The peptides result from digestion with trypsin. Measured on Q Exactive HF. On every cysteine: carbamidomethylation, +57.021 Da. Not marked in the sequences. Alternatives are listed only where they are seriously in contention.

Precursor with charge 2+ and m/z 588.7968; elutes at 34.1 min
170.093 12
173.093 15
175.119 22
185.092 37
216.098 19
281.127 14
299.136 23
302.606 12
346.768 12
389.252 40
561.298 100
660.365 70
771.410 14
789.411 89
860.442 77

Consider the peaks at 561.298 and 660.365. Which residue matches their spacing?
That is a gap of 99.067, so it matches valine (V) (residue mass 99.068).

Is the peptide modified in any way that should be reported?
No, nothing to report.

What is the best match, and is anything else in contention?
  GGTTAEVGDTLR (high, 99%)

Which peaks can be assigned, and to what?
y1 +R: 175.119
y3 +TL: 389.252
y5 +GD: 561.298
y6 +V: 660.365
y7 +E: 789.411
y8 +A: 860.442
b3 +GGT: 216.098
y7-H2O: 771.410
b4-H2O: 299.136
internal TA: 173.093

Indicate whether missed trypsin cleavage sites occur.
Count: 0.

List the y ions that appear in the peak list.
y1, y3, y5, y6, y7 and y8.

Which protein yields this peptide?
DUF11 domain-containing protein (F6W70_02425, A0AAD3X4N1, Microbacterium maritypicum), residues 228 to 239; number of other genes with the same peptide: 2.